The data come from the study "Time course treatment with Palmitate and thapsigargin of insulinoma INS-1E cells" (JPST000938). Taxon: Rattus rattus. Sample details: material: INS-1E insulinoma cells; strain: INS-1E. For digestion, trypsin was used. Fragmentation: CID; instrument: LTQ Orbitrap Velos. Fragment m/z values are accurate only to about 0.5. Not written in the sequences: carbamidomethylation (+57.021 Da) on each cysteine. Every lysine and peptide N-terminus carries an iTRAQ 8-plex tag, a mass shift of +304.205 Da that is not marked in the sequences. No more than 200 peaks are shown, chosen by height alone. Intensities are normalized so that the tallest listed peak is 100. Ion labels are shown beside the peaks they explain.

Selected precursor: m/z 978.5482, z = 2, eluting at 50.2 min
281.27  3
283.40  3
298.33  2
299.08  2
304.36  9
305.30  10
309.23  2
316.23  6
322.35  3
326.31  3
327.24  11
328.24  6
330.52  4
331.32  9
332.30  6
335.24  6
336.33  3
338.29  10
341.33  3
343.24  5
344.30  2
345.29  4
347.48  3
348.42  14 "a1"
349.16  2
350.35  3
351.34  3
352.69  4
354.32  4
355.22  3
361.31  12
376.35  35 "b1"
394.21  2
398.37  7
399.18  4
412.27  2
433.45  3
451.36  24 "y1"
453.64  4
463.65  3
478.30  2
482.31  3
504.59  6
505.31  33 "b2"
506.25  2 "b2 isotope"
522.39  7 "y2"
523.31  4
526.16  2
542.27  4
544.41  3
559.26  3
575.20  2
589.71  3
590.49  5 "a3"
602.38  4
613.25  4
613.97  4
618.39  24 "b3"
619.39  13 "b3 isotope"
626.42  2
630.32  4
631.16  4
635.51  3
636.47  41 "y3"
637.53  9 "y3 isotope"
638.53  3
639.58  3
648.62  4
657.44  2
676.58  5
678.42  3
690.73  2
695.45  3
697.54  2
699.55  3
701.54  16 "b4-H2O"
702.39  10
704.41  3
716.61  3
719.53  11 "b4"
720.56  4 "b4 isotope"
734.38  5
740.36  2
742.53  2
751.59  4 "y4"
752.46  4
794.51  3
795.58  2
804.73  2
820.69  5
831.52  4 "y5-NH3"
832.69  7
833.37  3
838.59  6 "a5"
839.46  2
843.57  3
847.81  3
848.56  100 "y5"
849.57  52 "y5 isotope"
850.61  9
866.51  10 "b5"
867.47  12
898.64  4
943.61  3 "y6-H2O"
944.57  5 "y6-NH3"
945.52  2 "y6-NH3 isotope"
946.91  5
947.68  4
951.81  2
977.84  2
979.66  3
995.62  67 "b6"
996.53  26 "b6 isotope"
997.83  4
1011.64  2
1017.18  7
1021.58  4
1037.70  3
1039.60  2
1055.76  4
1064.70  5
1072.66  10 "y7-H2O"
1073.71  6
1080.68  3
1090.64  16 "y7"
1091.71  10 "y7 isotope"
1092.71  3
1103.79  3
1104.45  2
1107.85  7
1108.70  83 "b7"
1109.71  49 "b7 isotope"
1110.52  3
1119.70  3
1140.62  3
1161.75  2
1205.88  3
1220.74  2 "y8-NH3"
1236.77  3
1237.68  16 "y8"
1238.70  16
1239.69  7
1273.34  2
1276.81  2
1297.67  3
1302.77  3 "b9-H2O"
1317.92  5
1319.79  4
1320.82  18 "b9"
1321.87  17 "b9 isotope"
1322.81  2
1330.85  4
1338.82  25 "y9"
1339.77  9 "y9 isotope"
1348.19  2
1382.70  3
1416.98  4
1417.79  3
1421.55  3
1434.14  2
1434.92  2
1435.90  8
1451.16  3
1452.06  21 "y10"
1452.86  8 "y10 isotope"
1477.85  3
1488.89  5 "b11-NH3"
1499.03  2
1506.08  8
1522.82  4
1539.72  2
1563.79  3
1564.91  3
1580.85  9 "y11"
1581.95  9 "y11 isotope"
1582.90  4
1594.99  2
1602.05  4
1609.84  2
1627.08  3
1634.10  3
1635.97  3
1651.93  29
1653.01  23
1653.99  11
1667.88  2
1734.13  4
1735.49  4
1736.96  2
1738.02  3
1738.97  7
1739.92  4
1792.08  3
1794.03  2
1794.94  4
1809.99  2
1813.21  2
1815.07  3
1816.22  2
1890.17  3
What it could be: {"AELTFELPDNAK": 0.99}
Modifications: only the fixed ones
Theoretical neutral mass: 1955.0825 Da
Matched intensity: 55%
Protein match: Transmembrane emp24 domain-containing protein 3 (Tmed3, Q6AY25)
Location: 31-42
Precursor neutral mass: 1955.082 Da
Order not shown by the fragments: none